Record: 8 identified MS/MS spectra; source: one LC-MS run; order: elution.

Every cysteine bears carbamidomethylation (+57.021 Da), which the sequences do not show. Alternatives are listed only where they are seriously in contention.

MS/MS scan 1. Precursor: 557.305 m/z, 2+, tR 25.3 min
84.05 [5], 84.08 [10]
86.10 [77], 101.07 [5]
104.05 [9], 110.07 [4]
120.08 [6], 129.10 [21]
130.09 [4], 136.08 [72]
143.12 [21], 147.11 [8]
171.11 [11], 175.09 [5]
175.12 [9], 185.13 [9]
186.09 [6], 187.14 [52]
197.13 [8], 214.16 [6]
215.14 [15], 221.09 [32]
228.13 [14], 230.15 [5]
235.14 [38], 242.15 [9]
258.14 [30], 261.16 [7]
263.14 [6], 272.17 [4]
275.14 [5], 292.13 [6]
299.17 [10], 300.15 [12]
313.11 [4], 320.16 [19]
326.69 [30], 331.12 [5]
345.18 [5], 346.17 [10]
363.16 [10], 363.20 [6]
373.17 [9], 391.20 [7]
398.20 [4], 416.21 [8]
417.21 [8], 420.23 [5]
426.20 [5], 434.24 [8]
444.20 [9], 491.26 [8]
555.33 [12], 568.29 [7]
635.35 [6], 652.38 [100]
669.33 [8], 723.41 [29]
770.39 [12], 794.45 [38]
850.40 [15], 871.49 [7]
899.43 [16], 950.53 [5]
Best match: YGVAAPPVSPR (99%)
Chemical formula: C51H80N14O14; Explained intensity: 42%; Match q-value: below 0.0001
Peak identities: y(6) (652.38), immonium Y (136.08), y(8) (794.45), b(2) (221.09), y(6)++ (326.69), y(7) (723.41), b(3) (320.16), int GVA (228.13), y(5) (555.33), int GVAA (299.17), y(1) (175.12), int VAA (242.15), b(4) (391.20), a(4) (363.20), y(6)-NH3 (635.35), y(10) (950.53), y(2) (272.17)

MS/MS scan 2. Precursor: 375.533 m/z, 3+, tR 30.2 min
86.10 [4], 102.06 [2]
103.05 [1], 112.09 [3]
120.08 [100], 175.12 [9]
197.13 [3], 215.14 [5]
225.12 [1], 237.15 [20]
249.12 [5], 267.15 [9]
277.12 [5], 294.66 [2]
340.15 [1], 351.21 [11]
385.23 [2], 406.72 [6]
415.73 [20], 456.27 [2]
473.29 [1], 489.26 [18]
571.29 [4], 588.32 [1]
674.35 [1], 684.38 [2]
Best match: FFLGDVRDR (90%)
Chemical formula: C51H77N15O14; Explained intensity: 71%; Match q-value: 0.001
Peak identities: immonium F (120.08), y(7)++ (415.73), y(8)++ (489.26), a(2) (267.15), y(1) (175.12), y(7)-H2O++ (406.72), immonium L/I (86.10), immonium R-NH3 (112.09)

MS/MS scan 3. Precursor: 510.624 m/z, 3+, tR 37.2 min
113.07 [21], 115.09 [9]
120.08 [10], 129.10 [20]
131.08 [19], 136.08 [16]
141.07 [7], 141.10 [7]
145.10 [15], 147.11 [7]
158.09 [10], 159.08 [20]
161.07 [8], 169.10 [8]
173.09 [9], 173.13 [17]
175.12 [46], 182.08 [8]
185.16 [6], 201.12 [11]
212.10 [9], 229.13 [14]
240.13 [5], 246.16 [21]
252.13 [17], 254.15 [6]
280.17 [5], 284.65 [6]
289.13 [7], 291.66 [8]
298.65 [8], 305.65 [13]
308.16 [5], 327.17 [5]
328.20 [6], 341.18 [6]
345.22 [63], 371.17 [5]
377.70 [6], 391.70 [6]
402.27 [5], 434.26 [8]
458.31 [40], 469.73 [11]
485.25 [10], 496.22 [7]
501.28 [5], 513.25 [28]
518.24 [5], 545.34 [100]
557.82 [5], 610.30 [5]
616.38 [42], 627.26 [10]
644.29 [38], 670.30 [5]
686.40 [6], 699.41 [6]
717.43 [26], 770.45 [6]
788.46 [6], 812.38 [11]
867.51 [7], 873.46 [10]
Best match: ASASVLKDGDALAALK (90%)
Chemical formula: C66H116N18O23; Explained intensity: 13%; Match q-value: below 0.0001
Peak identities: b(2) (159.08), y(1)-H2O (129.10), a(2) (131.08), y(9) (873.46), b(3)-H2O (212.10), b(2)-H2O (141.07), y(1) (147.11), y(14)++ (686.40), y(10)++ (501.28), y(11)++ (557.82), y(4) (402.27)

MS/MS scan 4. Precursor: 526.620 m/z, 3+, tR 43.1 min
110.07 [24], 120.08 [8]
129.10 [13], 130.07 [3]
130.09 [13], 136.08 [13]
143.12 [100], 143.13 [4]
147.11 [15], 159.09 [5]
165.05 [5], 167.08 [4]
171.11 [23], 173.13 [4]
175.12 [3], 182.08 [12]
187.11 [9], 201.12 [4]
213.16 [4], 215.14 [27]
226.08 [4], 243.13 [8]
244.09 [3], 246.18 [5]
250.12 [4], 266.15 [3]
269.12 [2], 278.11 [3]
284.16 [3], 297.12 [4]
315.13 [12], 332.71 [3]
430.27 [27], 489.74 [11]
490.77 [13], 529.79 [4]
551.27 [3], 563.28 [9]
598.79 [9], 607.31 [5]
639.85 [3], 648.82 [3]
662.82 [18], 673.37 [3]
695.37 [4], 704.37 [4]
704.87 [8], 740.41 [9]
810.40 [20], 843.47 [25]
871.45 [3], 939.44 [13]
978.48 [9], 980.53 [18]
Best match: AVENALHGLGWPSVK (99%)
Chemical formula: C72H112N20O20; Explained intensity: 58%; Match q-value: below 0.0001
Peak identities: a(2) (143.12), y(4) (430.27), y(8) (843.47), immonium H (110.07), b(2) (171.11), y(9) (980.53), y(1) (147.11), y(9)++ (490.77), y(1)-NH3 (130.09), y(1)-H2O (129.10), int ENA (315.13), int SV (187.11), immonium W (159.09), y(2) (246.18), y(13)-H2O++ (695.37), int ENA-H2O (297.12), y(13)++ (704.37), int EN-H2O (226.08), y(12)++ (639.85), y(6) (673.37), int EN (244.09)

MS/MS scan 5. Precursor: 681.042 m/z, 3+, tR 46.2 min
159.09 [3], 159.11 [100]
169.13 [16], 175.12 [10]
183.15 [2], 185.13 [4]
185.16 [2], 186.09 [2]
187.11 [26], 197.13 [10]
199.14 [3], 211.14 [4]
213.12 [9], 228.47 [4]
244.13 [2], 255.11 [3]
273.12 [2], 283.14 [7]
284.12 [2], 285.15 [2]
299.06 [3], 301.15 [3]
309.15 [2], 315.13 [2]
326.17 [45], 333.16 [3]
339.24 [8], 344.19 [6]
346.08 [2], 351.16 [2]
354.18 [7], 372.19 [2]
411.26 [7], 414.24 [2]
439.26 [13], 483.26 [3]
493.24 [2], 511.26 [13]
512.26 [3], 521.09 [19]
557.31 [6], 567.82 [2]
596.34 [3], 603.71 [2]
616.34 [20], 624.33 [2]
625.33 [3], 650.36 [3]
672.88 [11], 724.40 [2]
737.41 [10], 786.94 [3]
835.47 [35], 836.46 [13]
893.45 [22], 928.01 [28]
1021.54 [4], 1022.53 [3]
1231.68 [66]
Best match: SVGGAPVEIPLKGGEAASFVR (99%)
Chemical formula: C91H149N25O28; Explained intensity: 79%; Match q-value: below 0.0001
Peak identities: a(2) (159.11), y(12) (1231.68), int PVE (326.17), y(16)++ (835.47), y(19)++ (928.01), b(2) (187.11), y(9) (893.45), y(12)++ (616.34), int PV-CO (169.13), int PVEI (439.26), y(13)++ (672.88), int PV (197.13), y(14)++ (737.41), y(1) (175.12), int PLK (339.24), b(4)-H2O (283.14), b(5)-H2O (354.18), a(5) (344.19), y(10) (1021.54), int IP (211.14), y(15)++ (786.94), b(4) (301.15), y(6) (650.36), b(5) (372.19), int GGA (186.09), y(11)++ (567.82), int GGEA (315.13), b(3) (244.13), int VGGA (285.15), int IP-CO (183.15)

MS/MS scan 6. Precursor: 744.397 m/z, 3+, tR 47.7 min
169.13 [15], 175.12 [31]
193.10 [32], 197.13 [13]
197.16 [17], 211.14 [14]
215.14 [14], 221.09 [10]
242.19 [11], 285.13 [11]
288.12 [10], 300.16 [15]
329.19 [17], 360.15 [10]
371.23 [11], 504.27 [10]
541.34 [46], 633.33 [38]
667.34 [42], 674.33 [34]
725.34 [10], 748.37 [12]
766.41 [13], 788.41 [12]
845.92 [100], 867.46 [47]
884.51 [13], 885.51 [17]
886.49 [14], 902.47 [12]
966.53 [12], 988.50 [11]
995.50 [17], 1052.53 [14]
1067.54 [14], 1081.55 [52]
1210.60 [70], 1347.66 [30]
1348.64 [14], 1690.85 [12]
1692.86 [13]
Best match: KLEGIPVFHEDVTVYEVTR (99%)
Chemical formula: C102H159N25O31; Explained intensity: 73%; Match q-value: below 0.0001
Peak identities: y(14)++ (845.92), y(10) (1210.60), y(9) (1081.55), y(7) (867.46), b(5) (541.34), y(5) (667.34), b(11)++ (633.33), y(11)++ (674.33), y(1) (175.12), y(11) (1347.66), y(17)++ (995.50), int LEG (300.16), int PV-CO (169.13), int IP (211.14), y(6) (766.41), int PV (197.13), b(8) (884.51), y(14) (1690.85), y(15)++ (902.47), y(8) (966.53), int FH (285.13), b(2) (242.19), b(3) (371.23), y(4) (504.27)

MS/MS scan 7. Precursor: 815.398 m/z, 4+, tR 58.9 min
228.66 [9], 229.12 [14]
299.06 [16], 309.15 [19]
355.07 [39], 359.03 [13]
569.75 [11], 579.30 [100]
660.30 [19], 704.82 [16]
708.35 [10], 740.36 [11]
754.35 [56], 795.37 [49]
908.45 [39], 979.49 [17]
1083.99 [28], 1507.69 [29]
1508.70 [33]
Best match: SKLAYHCDYVGGGVPAGTAFDLALSEPGFMK (90%)
Chemical formula: C147H220N36O44S2; Explained intensity: 74%; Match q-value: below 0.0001
Peak identities: y(5) (579.30), b(14)++ (754.35), y(7) (795.37), y(8) (908.45), b(14) 13C (1508.70), b(14) (1507.69), b(21)++ (1083.99), y(9) (979.49), b(13)++ (704.82), int DL (229.12), b(9)++ (569.75)

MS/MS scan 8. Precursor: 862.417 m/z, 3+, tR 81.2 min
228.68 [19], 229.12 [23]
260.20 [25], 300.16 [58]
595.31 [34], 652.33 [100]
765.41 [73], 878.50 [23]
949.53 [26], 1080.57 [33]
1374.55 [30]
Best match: IDAFPTTDEEDASLMALLGGYDLK (90%)
Chemical formula: C114H177N25O41S; Explained intensity: 96%; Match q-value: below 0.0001
Peak identities: y(6) (652.33), y(7) (765.41), b(3) (300.16), y(5) (595.31), y(10) (1080.57), b(13)-H2O (1374.55), y(9) (949.53), y(2) (260.20), y(8) (878.50), b(2) (229.12)

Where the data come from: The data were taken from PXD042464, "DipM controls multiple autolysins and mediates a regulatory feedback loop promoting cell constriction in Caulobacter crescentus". Species: Caulobacter vibrioides. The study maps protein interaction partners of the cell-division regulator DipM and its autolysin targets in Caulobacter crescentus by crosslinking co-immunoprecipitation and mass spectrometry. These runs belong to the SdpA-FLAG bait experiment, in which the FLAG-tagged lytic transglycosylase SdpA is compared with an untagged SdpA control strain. Conditions of this sample: strain: NA1000 derivative; material: cells; extract: anti-FLAG co-immunoprecipitation after formaldehyde crosslinking. Digested with trypsin. How were the spectra acquired? On Q Exactive Plus, using HCD.